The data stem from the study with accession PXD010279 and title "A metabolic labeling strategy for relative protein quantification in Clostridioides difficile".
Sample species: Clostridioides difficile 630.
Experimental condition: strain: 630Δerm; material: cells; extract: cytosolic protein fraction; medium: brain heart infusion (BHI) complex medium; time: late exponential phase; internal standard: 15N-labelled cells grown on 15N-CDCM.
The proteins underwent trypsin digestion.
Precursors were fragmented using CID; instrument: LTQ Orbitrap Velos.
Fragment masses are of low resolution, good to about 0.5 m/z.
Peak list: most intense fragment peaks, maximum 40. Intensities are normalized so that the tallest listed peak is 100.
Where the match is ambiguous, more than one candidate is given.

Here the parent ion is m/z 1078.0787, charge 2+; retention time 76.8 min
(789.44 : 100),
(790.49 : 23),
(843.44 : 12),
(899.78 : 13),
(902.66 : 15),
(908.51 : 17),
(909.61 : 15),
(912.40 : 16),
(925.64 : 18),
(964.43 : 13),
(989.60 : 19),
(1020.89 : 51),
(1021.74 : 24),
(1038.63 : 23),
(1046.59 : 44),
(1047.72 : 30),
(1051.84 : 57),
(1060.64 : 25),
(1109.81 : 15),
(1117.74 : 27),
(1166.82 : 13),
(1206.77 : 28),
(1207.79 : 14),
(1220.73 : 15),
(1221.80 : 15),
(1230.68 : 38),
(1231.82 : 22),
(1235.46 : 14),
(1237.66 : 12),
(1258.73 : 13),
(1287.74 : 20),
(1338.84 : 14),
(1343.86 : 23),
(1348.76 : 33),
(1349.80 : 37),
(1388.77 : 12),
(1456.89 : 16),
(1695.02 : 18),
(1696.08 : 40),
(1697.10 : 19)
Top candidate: LNQDDILILAGSIPSTLDEK, probability 0.99
Chemical formula: C94H159N23O34 | Monoisotopic mass: 2154.1420 Da | Mass error: +0.4 ppm | Intensity explained: 54% | Bond coverage: 8 of 19 | From protein: Tagatose-6-phosphate kinase (fruK, Q185E1) | Protein positions: 124-143 | Taxon: Clostridioides difficile | Measured neutral mass: 2154.143 Da
What each peak is:
789.44	y7
790.49	y7 M+1
902.66	y8
908.51	b8-NH3
925.64	b8
989.60	y9
1038.63	b9
1046.59	y10
1047.72	y10 M+1
1109.81	b10
1117.74	y11
1166.82	b11
1230.68	y12
1231.82	y12 M+1
1338.84	a13
1343.86	y13
1348.76	b13-H2O
1349.80	b13-NH3
1456.89	y14